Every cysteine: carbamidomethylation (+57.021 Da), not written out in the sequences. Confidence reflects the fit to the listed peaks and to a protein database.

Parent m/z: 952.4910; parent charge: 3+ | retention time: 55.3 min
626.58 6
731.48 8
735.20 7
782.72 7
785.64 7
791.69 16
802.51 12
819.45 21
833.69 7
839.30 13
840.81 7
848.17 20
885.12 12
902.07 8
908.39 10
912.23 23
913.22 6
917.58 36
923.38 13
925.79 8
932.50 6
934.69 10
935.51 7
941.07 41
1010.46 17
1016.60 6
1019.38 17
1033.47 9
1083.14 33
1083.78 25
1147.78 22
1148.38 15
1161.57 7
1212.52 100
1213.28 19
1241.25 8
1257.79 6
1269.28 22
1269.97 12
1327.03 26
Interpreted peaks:
626.58,b6
791.69,b15++
819.45,y7
848.17,b16++
885.12,b24+++
912.23,b17++
932.50,y8
1019.38,b19++
1033.47,y9
1083.14,b20++
1147.78,b21++
1161.57,y10
1212.52,b22++
1269.28,b23++
1327.03,b24++
Leading candidate: LKTIAVSDPETIELAIQTLKEENDNA
Match confidence: high, 90%
Runners-up: n/a
Modifications: none
Elemental formula: C123H207N31O46
Monoisotopic mass: 2854.4811 Da
Error: -10.5 ppm
Bond coverage: 11 of 25
Species: Bacillus subtilis
Residues the ladder does not order: L1-V6, S7-A15, N25-A26

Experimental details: The sample was prepared from Bacillus subtilis subsp. subtilis str. 168. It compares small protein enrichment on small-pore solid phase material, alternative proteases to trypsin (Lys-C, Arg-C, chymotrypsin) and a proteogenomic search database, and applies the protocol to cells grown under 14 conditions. Protease used: trypsin. The data were collected using CID fragmentation. MS2 resolution: low (0.5 m/z tolerance).